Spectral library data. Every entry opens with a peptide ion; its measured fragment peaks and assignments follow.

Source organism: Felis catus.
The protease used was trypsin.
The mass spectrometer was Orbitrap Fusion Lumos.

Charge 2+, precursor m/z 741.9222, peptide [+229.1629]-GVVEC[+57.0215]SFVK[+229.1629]
BEGIN PEAKS
133.042  11 = imm. C(cam)
185.091  6
226.117  12
230.076  10
230.157  6
230.169  100 = cleaved tag
287.191  20 = b(1)
299.134  13
301.206  9
358.264  31 = a(2)
376.275  96 = y(1)
386.259  47 = b(2)
398.202  8
402.254  20
433.296  17
457.332  8 = a(3)
463.306  66
475.342  20 = y(2)
485.327  26 = b(3)
561.353  12
562.374  74
588.332  14
614.370  28 = b(4)
622.410  16 = y(3)
632.264  8
632.766  16
645.355  10
661.443  13
696.417  6
708.422  18
709.442  18 = y(4)
732.914  9 = parent-H2O²⁺
746.407  6 = a(5)
760.380  28
774.399  17 = b(5)
775.484  9
833.437  7 = a(6)
843.415  7 = b(6)-H2O
855.489  15
861.432  21 = b(6)
869.472  23 = y(5)
874.424  8
926.526  9
959.569  21
980.502  19 = y(6)-H2O
989.449  21
990.458  23
998.514  32 = y(6)
1008.500  23 = b(7)
1013.559  20
1097.580  25 = y(7)
1103.499  13
1104.490  15
1107.565  28 = b(8)
1125.581  8
1236.529  10
1253.669  22
1263.520  9
1264.527  10
1310.696  7
1324.704  41
1327.714  50
1328.550  6
1328.714  70
END PEAKS
Conf.: 0.99

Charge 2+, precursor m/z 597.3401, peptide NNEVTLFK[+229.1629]
BEGIN PEAKS
101.070  5
110.071  13
120.080  6 = imm. F
136.075  5
156.076  4
175.118  10
178.240  7
184.071  8
195.039  5
201.123  5 = int VT
212.066  15 = b(2)-NH3
229.092  45 = b(2)
230.157  5
230.169  62 = cleaved tag
244.092  4 = int NE
248.180  9
248.639  6
257.644  5
273.213  4
301.207  7
303.147  4
324.082  8
341.109  15 = b(3)-NH3
358.135  45 = b(3)
376.275  46 = y(1)
377.142  4
410.203  4
416.300  4
433.297  28
458.280  8
473.328  16
523.343  81 = y(2)
536.824  7
544.331  4
548.323  37
565.862  11
577.297  4
585.851  6
587.280  11
605.290  34
636.427  37 = y(3)
644.907  4
651.400  4
661.406  11
671.388  5
736.468  6
737.474  100 = y(4)
737.548  6
745.378  4
807.488  4
816.003  6
816.499  17
836.542  36 = y(5)
868.414  4
886.424  4
891.458  8
893.529  4
964.563  5
965.581  13 = y(6)
1014.482  7
1015.488  10
1035.585  10
1036.599  17
1039.596  10
END PEAKS
Conf.: 0.99

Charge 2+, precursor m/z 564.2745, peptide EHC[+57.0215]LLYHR
BEGIN PEAKS
102.055  12 = a(1)
110.071  70 = imm. H
120.080  17
147.112  10
156.076  11
167.081  10
175.118  20 = y(1)
178.237  13
195.076  23
212.102  34
213.086  18
221.103  25
225.097  12
230.113  24
230.170  27
240.097  22
241.081  19
249.098  39 = b(2)-H2O
250.082  11
266.160  10
267.108  29 = b(2)
284.171  15
299.651  13
312.177  15 = y(2)
348.158  9
348.660  10
371.203  21
400.242  12
409.129  17 = b(3)-H2O
427.137  10 = b(3)
442.891  10
473.328  20
475.241  25 = y(3)
484.287  14
484.827  24
499.754  15 = y(7)²⁺
507.734  10
510.781  37
521.743  14
522.213  11 = b(4)-H2O
522.589  17
531.273  12
532.305  34
550.289  9
555.270  15 = parent-H2O²⁺
576.784  9
588.324  31 = y(4)
598.292  17
599.285  15
626.290  15
631.353  10
654.415  12
654.828  20
663.333  33
663.835  74
683.355  14
695.309  11
701.408  36 = y(5)
861.439  100 = y(6)
970.610  12
972.620  10
1024.479  12
1042.491  10
1043.496  12
END PEAKS
Conf.: 0.99

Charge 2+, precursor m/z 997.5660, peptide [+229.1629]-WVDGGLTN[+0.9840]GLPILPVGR
BEGIN PEAKS
100.222  4
101.070  6
102.628  3
108.653  4
109.691  3
109.696  4
110.071  18
111.739  4
120.080  10
123.222  5
123.912  5
125.611  5
136.075  17
137.154  6
138.054  13
141.882  6
162.652  6
169.097  6
175.118  11 = y(1)
197.128  10 = int PV
211.143  8 = int LP
214.221  6
230.170  60 = cleaved tag
252.114  8
278.795  6
342.282  8
354.168  7
374.076  6
376.275  17
388.255  11 = a(1)
406.631  6
411.233  10 = y(4)-NH3
416.249  34 = b(1)
423.704  7
428.260  12 = y(4)
515.318  12 = b(2)
571.364  7
596.530  7
630.344  33 = b(3)
829.480  10 = a(6)
857.476  13 = b(6)
921.586  100 = y(9)
938.211  8
965.486  12
986.771  8
1036.608  10 = y(10)
1073.544  24 = b(8)
1130.553  9 = b(9)
1243.644  12 = b(10)
1364.784  34 = y(14)
1578.883  12 = y(16)
END PEAKS
Conf.: 0.99